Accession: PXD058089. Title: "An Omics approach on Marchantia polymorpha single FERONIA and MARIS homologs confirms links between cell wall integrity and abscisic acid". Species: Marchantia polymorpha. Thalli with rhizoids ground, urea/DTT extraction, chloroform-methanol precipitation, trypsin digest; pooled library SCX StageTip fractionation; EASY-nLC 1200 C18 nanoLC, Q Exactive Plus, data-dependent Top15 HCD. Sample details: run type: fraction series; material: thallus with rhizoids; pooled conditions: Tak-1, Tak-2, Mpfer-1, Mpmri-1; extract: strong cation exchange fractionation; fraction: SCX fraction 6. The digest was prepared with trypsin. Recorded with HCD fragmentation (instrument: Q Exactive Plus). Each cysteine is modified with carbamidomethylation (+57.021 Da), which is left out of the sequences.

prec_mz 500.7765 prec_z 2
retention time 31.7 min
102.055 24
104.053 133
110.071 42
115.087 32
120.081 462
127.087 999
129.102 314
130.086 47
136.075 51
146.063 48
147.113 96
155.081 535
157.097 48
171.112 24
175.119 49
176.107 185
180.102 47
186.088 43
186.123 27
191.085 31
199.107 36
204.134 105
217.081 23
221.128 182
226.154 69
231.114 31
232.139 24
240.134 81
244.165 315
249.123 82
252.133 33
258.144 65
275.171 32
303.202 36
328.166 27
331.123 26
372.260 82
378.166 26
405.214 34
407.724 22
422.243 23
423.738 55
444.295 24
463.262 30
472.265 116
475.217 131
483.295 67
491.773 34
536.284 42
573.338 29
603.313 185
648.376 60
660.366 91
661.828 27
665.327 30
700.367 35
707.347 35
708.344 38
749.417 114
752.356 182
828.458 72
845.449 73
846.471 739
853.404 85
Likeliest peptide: GPPTFEKPK
Chance of being right: 0.99
Precursor mass error: -0.5 ppm; Intensity explained: 75%; Cleavages seen: 7 of 8; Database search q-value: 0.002; Peptide ends: one end was not made by the enzyme
Ions assigned: {"y1": 147.113, "y2": 244.165, "y3": 372.260, "y5": 648.376, "y6": 749.417, "y7": 846.471, "y7 2+": 423.738, "y8 2+": 472.265, "b2": 155.081, "b3": 252.133, "y1-H2O": 129.102, "y1-NH3": 130.086, "y2-H2O": 226.154, "y4-H2O": 483.295, "y7-H2O": 828.458, "y8-H2O 2+": 463.262, "a2": 127.087, "parent-H2O 2+": 491.773, "PT-CO internal": 171.112, "PT internal": 199.107, "TF-CO internal": 221.128, "TF-H2O internal": 231.114, "EK-H2O internal": 240.134, "TF internal": 249.123, "EK internal": 258.144, "TFE internal": 378.166, "FEK internal": 405.214, "PTFE internal": 475.217, "PTFEK internal": 603.313, "PPTFEK internal": 700.367, "immonium E": 102.055, "immonium F": 120.081}